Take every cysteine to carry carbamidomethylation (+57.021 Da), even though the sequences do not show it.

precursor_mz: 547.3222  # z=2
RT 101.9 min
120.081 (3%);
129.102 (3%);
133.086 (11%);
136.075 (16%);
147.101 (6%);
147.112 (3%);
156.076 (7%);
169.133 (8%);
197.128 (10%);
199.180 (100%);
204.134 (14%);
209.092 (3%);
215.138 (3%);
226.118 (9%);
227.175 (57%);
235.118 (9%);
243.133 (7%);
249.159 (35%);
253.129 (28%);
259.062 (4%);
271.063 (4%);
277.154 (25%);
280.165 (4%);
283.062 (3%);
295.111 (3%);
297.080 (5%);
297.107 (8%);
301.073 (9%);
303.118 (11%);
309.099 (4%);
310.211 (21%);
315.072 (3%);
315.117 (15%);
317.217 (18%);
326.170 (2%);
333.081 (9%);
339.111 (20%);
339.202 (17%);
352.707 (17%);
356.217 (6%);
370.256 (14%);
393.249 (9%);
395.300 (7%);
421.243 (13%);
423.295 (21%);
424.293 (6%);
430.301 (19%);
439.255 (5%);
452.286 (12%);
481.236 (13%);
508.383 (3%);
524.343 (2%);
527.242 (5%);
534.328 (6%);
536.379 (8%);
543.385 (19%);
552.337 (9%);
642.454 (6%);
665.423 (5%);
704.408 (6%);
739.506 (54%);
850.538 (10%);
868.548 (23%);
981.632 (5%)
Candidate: LYLPQLIPH (45%)
Neutral mass: 1092.630 Da
Peaks accounted for:
- 136.075: imm Y
- 156.076: y1
- 235.118: y2-18
- 249.159: a2
- 253.129: y2
- 277.154: b2
- 352.707: y6^2
- 704.408: y6

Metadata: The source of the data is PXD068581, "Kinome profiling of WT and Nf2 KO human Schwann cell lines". Sample species: Homo sapiens. The sample: strain: hTERT ipn02.3 2lambda Schwann cell line; material: cultured Schwann cells; genotype: NF2 knockout; clone: NF2 knockout clone 3; medium: DMEM with 10% fetal bovine serum; extract: multiplexed kinase inhibitor bead (MIB) enrichment. The peptides result from digestion with trypsin. The mass spectrometer used was Q Exactive HF, with HCD as the fragmentation method.